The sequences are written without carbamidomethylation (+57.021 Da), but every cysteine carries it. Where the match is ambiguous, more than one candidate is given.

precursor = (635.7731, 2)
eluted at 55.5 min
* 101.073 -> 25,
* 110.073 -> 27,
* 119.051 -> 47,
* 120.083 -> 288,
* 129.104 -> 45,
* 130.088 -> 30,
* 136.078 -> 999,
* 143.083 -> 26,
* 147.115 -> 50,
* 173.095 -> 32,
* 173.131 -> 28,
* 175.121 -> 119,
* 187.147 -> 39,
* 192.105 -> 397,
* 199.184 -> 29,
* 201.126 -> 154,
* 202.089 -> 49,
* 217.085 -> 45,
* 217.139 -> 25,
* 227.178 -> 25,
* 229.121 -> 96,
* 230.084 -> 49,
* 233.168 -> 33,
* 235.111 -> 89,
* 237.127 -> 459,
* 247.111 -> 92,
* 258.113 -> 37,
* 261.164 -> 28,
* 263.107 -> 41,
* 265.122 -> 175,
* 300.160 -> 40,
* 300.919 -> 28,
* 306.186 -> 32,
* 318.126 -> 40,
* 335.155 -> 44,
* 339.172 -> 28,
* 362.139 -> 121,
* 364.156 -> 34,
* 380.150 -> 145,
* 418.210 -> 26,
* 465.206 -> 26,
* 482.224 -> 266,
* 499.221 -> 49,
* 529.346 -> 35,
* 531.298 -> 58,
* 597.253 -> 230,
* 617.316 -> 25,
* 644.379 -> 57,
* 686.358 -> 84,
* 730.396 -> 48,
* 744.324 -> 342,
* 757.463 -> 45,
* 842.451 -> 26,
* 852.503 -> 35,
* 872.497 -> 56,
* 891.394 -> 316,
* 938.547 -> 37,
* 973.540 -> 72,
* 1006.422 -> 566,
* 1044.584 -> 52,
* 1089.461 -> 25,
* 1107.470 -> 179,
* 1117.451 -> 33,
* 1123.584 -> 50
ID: YTDFFDFCR, confident
PTMs: only the fixed ones | Molecular formula: C59H75N13O17S | Monoisotopic mass: 1269.5125 Da | Explained intensity: 68% | Cleavages seen: 8 of 8 | Order taken from the database: none
Labelled peaks: F immonium at 120.083; Y immonium at 136.078; y1 at 175.121; int. TD at 217.085; int. DF-28 at 235.111; a2 at 237.127; b2-18 at 247.111; int. DF at 263.107; b2 at 265.122; y2-17 at 318.126; y2 at 335.155; b3-18 at 362.139; y5-17(2+) at 364.156; b3 at 380.150; y3 at 482.224; y4 at 597.253; y5 at 744.324; y6 at 891.394; y7 at 1006.422; y8-18 at 1089.461; y8 at 1107.470

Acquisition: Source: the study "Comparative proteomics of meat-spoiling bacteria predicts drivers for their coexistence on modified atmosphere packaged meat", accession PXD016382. Sample details: material: bacterial cells; medium: meat simulation medium; time: exponential growth phase. Peptides were produced with trypsin as the protease. These are HCD spectra acquired on Q Exactive HF-X.